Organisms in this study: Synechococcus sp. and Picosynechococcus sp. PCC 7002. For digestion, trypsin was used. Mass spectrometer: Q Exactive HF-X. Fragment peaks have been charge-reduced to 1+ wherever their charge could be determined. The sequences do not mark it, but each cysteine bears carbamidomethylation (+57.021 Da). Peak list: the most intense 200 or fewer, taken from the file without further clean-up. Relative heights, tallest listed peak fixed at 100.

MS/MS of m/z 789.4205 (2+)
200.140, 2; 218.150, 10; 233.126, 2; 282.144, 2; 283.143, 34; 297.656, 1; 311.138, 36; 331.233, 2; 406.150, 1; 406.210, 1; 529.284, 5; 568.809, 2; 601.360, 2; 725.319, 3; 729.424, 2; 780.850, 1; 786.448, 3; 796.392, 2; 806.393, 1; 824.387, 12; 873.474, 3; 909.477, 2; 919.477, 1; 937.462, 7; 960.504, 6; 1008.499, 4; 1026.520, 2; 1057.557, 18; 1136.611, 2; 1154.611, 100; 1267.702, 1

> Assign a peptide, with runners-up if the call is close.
{"YFIPPSSGGAGGGVIAK": "firm, 99%"}

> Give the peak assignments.
| m/z | ion |
|---|---|
| 200.14 | y2-18 |
| 218.15 | y2 |
| 282.14 | PPS internal |
| 283.14 | a2 |
| 311.14 | b2 |
| 331.23 | y3 |
| 406.21 | b3-18 |
| 529.28 | y13^2 |
| 568.81 | y14-18^2 |
| 601.36 | y7 |
| 729.42 | y9 |
| 786.45 | y10 |
| 873.47 | y11 |
| 960.50 | y12 |
| 1057.56 | y13 |
| 1136.61 | y14-18 |
| 1154.61 | y14 |
| 1267.70 | y15 |